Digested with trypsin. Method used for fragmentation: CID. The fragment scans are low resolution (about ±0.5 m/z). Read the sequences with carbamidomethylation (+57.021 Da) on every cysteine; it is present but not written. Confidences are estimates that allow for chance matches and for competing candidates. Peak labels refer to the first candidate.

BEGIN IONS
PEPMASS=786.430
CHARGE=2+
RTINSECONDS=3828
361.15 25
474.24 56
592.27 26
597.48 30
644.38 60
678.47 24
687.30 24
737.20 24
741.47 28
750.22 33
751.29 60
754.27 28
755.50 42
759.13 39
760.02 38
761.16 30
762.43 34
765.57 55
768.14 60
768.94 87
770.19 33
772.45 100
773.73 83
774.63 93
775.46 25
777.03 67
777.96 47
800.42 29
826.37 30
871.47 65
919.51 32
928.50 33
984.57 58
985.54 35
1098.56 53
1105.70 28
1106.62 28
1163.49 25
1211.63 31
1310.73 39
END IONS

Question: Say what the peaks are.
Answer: y3 (361.15); y4 (474.24); y6 (644.38); y7 (772.45); y8 (871.47); y9 (984.57); b7 (800.42); b8 (928.50); b10 (1098.56); b11 (1211.63); b12 (1310.73)

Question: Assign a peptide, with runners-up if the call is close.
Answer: LEDTELVQGIIVDK
Estimated probability: 0.99

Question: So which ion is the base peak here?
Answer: The ion at m/z 772.45 is y7, corresponding to the last 7 residues (QGIIVDK), charge 1+.

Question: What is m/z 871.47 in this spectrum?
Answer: The ion y8 gives the peak at m/z 871.47; it corresponds to the last 8 residues (VQGIIVDK), charge 1+.

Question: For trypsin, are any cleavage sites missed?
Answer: None.

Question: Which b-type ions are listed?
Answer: b7, b8, b10, b11 and b12.